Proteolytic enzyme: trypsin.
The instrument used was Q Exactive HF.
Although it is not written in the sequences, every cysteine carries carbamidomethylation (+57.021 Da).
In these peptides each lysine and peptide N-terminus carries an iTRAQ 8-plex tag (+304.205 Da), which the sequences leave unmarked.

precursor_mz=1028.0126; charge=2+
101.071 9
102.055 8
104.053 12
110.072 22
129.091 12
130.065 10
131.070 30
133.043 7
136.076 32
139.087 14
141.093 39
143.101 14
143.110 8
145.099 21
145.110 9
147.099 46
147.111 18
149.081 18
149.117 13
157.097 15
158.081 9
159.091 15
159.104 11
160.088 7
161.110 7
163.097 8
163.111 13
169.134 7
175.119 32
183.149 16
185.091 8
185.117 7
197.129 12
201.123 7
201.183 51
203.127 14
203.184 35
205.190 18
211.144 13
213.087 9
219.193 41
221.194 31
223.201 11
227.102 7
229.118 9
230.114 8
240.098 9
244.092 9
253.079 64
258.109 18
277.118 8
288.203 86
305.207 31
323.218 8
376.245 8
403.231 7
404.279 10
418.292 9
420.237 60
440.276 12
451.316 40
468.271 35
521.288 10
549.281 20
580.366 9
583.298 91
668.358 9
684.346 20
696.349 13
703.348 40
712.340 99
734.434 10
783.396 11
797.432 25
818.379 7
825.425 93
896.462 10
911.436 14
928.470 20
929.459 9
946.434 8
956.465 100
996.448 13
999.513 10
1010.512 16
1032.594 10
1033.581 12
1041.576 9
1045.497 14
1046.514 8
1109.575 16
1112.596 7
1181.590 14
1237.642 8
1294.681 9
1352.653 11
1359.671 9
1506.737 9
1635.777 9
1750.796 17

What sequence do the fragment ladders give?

The precursor ion (m/z 1028.0126, charge 2+) has a neutral mass of 2054.011 Da.

y series (read from the C-terminus; start 19.018, water plus a proton):
y1 175.119: +156.101 = R
y2 288.203: +113.084 = L/I
y3 403.231: +115.028 = D
y5 703.348: +300.117 = maybe H + Y, or N + W; order not shown
y6 818.379: +115.031 = D
y7 946.434: +128.055 = Q
y8 1045.497: +99.063 = V
y ion 1359.671: +314.174 = a gap, left open
y ion 1506.737: +147.066 = F
y ion 1635.777: +129.040 = E
From the last y ion to the intact peptide (MH+): 419.24 = D with the terminal +304.21

Series: b; read from: N-terminus; start: a proton (1.007):
b1 420.237: +419.230 = D with the terminal +304.21
b2 549.281: +129.044 = E
b3 696.349: +147.068 = F
b4 783.396: +87.047 = S
b5 911.436: +128.040 = Q
b6 1010.512: +99.076 = V
b7 1109.575: +99.063 = V
b8 1237.642: +128.067 = Q
b9 1352.653: +115.011 = D

Combined: DEFSQVVQD{300.117}DLR. These steps give only the mass of each gap. L is written for L/I.

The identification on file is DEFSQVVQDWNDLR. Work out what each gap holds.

WN weighs 300.122, for the gap of 300.117.
The peptide's calculated mass is 2054.001 Da.

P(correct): 0.99
Fragment matches:
- 175.12: y1 +R
- 288.20: y2 +L
- 403.23: y3 +D
- 703.35: y5 +WN
- 818.38: y6 +D
- 946.43: y7 +Q
- 1045.50: y8 +V
- 1359.67: y11 +SQV
- 1506.74: y12 +F
- 1635.78: y13 +E
- 420.24: b1 +D
- 549.28: b2 +E
- 696.35: b3 +F
- 783.40: b4 +S
- 911.44: b5 +Q
- 1010.51: b6 +V
- 1109.58: b7 +V
- 1237.64: b8 +Q
- 1352.65: b9 +D
- 1750.80: b12-17
- 521.29: a2
- 668.36: a3
- 101.07: imm. Q
- 102.06: imm. E
- 159.09: imm. W